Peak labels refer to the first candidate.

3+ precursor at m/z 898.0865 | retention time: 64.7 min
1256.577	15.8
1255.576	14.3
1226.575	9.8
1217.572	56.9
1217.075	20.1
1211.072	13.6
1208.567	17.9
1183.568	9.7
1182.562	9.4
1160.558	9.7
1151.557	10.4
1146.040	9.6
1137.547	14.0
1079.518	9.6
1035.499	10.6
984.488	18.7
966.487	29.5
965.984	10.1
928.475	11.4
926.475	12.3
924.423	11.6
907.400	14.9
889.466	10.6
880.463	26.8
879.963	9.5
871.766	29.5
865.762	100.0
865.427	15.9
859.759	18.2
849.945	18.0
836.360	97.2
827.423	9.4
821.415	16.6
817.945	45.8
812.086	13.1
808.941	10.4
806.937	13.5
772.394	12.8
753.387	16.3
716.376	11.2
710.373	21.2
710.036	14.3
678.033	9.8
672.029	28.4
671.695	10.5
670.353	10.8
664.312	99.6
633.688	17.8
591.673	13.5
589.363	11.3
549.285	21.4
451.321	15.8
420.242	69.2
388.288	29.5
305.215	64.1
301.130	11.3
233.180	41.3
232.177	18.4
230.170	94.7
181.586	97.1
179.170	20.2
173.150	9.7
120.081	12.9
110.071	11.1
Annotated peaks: 420.242 b1+ +[+304.2071]-D, 549.285 b2+ +E, 664.312 b3+ +D, 836.360 b5+ +GD, 907.400 b6+ +A, 670.353 b7++ +K[+304.2071], 1255.576 y9-H3PO4+, 879.963 y11-H3PO4++, 965.984 y13-H3PO4++, 865.427 prec-H3PO4+++, 120.081 Imm-F, 305.215 tag ion, 1256.577 y9-H3PO4+ isotope
Assignment: [+304.2071]-DEDGDAK[+304.2071]K[+304.2071]GS[+79.9663]DDEGFD (90%)
Elemental formula: C91[13C]21H174N21[15N]6O46P; Error: +0.2 ppm; Bonds covered: 6 of 15; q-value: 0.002; From protein: KS1 protein (PF3D7_1441100, Q8IL59); Species: Plasmodium falciparum

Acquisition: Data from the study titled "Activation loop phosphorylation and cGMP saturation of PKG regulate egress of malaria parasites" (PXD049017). Sample origin: Plasmodium falciparum 3D7. enzyme=trypsin. Recorded with HCD fragmentation (instrument: Orbitrap Eclipse).